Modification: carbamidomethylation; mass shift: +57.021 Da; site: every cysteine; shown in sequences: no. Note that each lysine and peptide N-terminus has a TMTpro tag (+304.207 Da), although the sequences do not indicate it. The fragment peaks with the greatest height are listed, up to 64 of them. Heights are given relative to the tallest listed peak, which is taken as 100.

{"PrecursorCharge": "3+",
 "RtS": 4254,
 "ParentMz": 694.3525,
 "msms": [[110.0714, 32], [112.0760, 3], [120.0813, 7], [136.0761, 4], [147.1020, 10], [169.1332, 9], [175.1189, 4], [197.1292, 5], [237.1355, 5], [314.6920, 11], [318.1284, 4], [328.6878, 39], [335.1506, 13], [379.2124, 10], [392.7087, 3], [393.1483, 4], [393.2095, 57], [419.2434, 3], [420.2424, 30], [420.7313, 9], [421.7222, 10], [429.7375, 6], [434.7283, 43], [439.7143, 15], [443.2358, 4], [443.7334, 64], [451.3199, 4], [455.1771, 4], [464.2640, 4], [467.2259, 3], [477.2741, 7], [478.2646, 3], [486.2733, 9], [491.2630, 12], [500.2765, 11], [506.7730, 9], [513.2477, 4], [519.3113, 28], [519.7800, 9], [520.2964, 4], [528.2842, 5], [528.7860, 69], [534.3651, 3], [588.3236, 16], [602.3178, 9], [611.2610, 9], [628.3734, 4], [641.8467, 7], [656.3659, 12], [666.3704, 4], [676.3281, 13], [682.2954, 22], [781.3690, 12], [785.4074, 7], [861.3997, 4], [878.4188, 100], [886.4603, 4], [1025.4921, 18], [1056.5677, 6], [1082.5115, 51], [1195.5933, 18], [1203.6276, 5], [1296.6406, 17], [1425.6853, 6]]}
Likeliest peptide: DVHETLGFPVAFECR (prob. 0.99)
Mods: only the fixed ones | Elemental formula: C87[13C]7H142N22[15N]2O27S | Monoisotopic mass: 2080.0373 Da | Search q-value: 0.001 | Source protein: Titin (TTN, Q8WZ42) | Taxon: Homo sapiens | Precursor neutral mass: 2080.036 Da
Peak assignments: 878.42 is y7 | 528.79 is b7^2+ | 443.73 is b5^2+ | 393.21 is b4^2+ | 1082.51 is y9 | 434.73 is b5-H2O^2+ | 328.69 is b3^2+ | 110.07 is H immonium | 420.24 is b1 | 519.31 is b2 | 682.30 is y5 | 1195.59 is y10 | 1025.49 is y8 | 1296.64 is y11 | 439.71 is y7^2+ | 335.15 is y2 | 781.37 is y6 | 656.37 is b3 | 500.28 is b6^2+ | 169.13 is int PV-CO | 519.78 is b7-H2O^2+ | 602.32 is b8^2+ | 611.26 is y4 | 785.41 is b4 | 641.85 is b9-H2O^2+ | 120.08 is F immonium | 1425.69 is y12 | 1056.57 is b7 | 197.13 is int PV | 237.14 is int VH | 1203.63 is b8 | 175.12 is y1 | 628.37 is a3 | 886.46 is b5 | 861.40 is y7-NH3 | 513.25 is y8^2+ | 467.23 is int VHET

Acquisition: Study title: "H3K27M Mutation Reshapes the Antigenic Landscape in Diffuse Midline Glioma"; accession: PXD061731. Sample source (organism): Homo sapiens. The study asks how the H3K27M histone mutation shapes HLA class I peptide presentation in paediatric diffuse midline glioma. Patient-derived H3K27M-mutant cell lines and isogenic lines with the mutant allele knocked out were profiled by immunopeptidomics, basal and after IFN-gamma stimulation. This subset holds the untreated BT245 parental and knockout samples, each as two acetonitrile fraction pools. Conditions of this sample: strain: BT245; material: cells; genotype: H3K27M mutant (parental); health: diffuse midline glioma, H3K27-altered; treatment: untreated; medium: tumour stem medium; extract: HLA class I immunoprecipitation (W6/32). The protein sample was treated with trypsin for digestion. Tandem mass spectra were obtained on Orbitrap Exploris 480 by means of HCD fragmentation.